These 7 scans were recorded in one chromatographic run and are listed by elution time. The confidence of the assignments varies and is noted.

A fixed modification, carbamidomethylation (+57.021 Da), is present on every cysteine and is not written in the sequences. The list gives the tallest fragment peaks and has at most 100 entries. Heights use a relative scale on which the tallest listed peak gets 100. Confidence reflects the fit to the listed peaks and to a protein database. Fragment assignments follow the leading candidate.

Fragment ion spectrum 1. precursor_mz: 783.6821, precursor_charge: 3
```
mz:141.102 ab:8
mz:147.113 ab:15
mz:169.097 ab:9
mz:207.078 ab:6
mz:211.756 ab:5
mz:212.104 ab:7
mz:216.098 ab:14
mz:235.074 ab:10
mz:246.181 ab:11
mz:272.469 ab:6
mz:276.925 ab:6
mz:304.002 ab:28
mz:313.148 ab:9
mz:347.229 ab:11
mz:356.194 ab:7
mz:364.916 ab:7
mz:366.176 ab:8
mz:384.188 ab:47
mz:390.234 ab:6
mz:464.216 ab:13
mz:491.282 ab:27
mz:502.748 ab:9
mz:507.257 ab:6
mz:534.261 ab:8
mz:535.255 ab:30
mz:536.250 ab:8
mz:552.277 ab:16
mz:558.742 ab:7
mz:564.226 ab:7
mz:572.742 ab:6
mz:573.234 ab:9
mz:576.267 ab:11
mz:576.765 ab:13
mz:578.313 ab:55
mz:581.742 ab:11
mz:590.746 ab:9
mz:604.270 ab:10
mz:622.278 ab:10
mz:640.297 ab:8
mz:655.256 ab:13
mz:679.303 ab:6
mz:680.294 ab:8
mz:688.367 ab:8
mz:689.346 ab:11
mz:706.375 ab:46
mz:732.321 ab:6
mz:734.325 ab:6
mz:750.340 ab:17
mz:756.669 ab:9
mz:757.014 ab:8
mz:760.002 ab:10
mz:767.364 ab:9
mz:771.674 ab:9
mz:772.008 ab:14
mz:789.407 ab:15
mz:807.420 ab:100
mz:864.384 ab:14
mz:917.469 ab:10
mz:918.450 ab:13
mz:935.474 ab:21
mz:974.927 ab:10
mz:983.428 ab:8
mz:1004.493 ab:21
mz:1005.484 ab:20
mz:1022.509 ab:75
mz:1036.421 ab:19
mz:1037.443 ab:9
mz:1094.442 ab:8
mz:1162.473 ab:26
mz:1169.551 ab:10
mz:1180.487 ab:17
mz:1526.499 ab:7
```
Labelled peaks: no ion series assigned
Peptide matches: unassigned
Precursor neutral mass: 2348.024 Da

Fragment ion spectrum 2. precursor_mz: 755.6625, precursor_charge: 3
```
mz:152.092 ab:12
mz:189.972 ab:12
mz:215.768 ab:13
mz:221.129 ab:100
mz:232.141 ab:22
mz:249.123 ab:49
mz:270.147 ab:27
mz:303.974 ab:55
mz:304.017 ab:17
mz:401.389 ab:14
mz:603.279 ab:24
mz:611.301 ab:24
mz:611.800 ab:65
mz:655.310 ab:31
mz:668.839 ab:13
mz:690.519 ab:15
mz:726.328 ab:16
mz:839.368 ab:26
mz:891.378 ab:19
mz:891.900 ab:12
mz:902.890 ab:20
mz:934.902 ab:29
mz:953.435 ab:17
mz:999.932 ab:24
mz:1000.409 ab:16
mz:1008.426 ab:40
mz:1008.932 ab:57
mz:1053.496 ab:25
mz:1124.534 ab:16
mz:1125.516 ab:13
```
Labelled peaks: 891.378: y17++ | 934.902: y18++ | 1008.426: y19++ | 249.123: b2 | 999.932: y19-NH3++ | 221.129: a2 | 1008.932: y19++ isotope
Peptide matches:
- TFFSCTSAHTSTGDGNAM(+15.99)VTR isolated at M+1, probability 60%
Precursor neutral mass: 2263.966 Da (M+1 peak)

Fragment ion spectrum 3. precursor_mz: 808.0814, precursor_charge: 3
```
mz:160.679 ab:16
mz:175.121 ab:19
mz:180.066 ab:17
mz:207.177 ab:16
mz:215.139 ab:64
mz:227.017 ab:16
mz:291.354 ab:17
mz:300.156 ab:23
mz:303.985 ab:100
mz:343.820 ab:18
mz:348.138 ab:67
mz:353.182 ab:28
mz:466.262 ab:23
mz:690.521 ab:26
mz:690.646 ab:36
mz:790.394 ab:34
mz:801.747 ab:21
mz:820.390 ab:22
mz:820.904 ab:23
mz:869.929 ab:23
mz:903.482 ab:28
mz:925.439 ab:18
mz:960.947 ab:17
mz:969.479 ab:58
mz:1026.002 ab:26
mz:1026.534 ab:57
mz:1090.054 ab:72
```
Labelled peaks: 790.394: y6 | 903.482: y7 | 820.390: y14++ | 869.929: y15++ | 969.479: y17++ | 1090.054: y20++ | 300.156: b3 | 925.439: y16-NH3++ | 353.182: b4-H2O | 466.262: b5-H2O | 215.139: a2 | 801.747: parent-H2O+++
Peptide matches:
- ELGAIAQVHAENGDIIEEEQKK isolated at M+1, probability 90%
Formula: C103H169N29O38
Calculated mass: 2420.2183 Da
Matched intensity: 47%
Protein: Dihydropyrimidinase-related protein 4 isoform X1 (dpysl4, A0A8M9Q8F2)
Precursor neutral mass: 2421.222 Da (M+1 peak)

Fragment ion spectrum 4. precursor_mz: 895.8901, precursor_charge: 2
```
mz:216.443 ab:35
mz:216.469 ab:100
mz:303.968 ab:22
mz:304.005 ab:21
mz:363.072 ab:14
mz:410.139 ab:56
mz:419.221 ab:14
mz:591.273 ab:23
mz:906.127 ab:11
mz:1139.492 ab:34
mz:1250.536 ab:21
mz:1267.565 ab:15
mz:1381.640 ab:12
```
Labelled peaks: 419.221: y5 | 591.273: y7 | 1139.492: y13 | 1267.565: y14 | 410.139: b3 | 1250.536: y14-NH3
Peptide matches:
- DFM(+15.99)IQGGDFTAGDGTGGK isolated at M+1, probability 90%
Formula: C75H112N20O29S
Calculated mass: 1788.7625 Da
Matched intensity: 43%
Protein: Peptidyl-prolyl cis-trans isomerase (ppic, H9GXB9)
Precursor neutral mass: 1789.766 Da (M+1 peak)

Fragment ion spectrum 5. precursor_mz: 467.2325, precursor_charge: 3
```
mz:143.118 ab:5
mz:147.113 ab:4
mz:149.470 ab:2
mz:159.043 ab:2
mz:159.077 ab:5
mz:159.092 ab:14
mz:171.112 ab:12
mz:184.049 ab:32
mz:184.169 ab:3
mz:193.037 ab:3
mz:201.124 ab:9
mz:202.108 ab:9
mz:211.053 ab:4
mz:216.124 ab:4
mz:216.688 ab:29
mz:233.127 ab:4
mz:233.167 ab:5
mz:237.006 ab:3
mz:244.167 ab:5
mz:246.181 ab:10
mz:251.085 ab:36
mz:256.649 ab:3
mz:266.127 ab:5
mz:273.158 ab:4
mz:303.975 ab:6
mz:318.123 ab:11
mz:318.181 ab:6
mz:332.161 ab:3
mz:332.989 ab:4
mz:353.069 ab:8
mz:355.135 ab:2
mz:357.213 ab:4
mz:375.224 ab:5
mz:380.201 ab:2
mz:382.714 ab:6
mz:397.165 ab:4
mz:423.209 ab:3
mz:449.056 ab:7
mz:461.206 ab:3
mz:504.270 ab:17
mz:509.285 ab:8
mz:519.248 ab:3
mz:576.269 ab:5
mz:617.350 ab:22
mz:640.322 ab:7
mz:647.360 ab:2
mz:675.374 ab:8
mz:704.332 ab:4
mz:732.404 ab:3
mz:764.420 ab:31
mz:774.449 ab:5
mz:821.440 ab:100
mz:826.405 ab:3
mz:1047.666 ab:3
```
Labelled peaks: 147.113: y1 | 244.167: y2 | 509.285: y5 | 640.322: y6 | 826.405: y7 | 332.161: b3 | 461.206: b4 | 233.127: a2 | 159.092: imm W
Peptide matches:
- PYAELWMGAHPK, probability 90%
Formula: C66H94N16O16S
Calculated mass: 1398.6754 Da
Matched intensity: 10%
Protein: Mannose-6-phosphate isomerase (mpi, Q3ZB95)
Precursor neutral mass: 1398.676 Da

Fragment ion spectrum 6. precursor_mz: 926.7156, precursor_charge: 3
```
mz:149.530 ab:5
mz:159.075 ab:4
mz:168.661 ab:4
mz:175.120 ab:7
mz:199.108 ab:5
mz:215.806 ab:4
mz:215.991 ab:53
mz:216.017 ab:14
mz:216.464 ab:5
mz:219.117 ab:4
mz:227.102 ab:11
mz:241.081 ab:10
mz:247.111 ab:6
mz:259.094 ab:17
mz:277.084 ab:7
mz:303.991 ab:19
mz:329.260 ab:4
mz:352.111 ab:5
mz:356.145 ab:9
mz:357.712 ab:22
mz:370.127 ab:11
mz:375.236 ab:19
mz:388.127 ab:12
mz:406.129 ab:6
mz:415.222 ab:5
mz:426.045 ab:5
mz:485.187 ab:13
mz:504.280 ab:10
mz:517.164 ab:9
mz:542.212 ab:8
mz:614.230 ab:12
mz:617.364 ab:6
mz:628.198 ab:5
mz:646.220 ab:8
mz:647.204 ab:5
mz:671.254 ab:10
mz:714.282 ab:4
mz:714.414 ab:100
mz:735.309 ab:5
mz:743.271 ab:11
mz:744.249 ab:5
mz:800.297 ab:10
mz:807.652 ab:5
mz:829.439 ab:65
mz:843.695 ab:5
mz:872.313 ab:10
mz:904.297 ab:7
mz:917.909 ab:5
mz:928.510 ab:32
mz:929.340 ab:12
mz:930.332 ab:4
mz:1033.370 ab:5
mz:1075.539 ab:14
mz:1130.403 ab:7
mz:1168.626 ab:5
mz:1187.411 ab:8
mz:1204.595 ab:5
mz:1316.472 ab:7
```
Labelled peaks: 175.120: y1 | 375.236: y3 | 504.280: y4 | 617.364: y5 | 714.414: y6 | 357.712: y6++ | 829.439: y7 | 415.222: y7++ | 928.510: y8 | 1075.539: y9 | 1204.595: y10 | 542.212: b5 | 671.254: b6 | 800.297: b7 | 929.340: b8 | 1187.411: b10 | 1316.472: b11 | 159.075: a2 | 199.108: internal-EP-CO | 219.117: internal-M(+15.99)V-CO | 227.102: internal-EP | 241.081: internal-EE-H2O | 247.111: internal-M(+15.99)V | 259.094: internal-EE | 277.084: internal-EM(+15.99) | 356.145: internal-EPE | 406.129: internal-EEM(+15.99) | 485.187: internal-EPEE | 614.230: internal-PEEEE | 743.271: internal-PEEEEE
Peptide matches:
- GEPEEEEEEEEEEEM(+15.99)VDPLETVR, probability 99%
Formula: C112H172N26O54S
Calculated mass: 2777.1233 Da
Matched intensity: 66%
Protein: Cytochrome b-c1 complex subunit 6 (uqcrh, Q3B750)
Precursor neutral mass: 2777.125 Da
Specificity: one end was not made by the enzyme

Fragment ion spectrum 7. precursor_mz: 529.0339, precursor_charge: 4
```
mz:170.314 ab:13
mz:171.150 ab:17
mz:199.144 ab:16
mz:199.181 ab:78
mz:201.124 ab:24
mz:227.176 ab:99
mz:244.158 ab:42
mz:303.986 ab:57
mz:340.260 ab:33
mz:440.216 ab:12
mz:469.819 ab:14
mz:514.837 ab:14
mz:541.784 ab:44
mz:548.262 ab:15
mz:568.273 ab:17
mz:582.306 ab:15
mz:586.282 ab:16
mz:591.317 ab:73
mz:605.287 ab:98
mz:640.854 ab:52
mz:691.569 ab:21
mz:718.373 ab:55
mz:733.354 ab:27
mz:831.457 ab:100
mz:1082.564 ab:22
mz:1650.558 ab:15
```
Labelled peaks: 1082.564: y10 | 541.784: y10++ | 591.317: y11++ | 640.854: y12++ | 586.282: b6 | 733.354: b7 | 582.306: y11-H2O++ | 440.216: b5-NH3 | 568.273: b6-H2O
Peptide matches:
- QGSLAEFVVVSGNEVSHKPK isolated at M+1, probability 90%
Formula: C93H150N26O30
Calculated mass: 2111.1011 Da
Matched intensity: 28%
Protein: NAD(P)H oxidoreductase RTN4IP1, mitochondrial (rtn4ip1, Q7T3C7)
Precursor neutral mass: 2112.106 Da (M+1 peak)

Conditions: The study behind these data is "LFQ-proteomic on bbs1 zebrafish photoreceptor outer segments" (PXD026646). Biological source: Danio rerio. Study of the role of Bbs1/BBSome in zebrafish photoreceptor outer segment protein composition. Outer segments were mechanically isolated and sucrose-gradient enriched from adult (5 month) zygotic bbs1 mutants and wild-type sibling controls (4 pooled samples each) and analysed by label-free quantitative proteomics. Sample details: material: photoreceptor outer segments (retina); genotype: bbs1 knockout; time: adult, 5 months; extract: sucrose gradient enriched outer segments. Cleavage enzyme: trypsin. Recorded with HCD fragmentation (instrument: Q Exactive HF).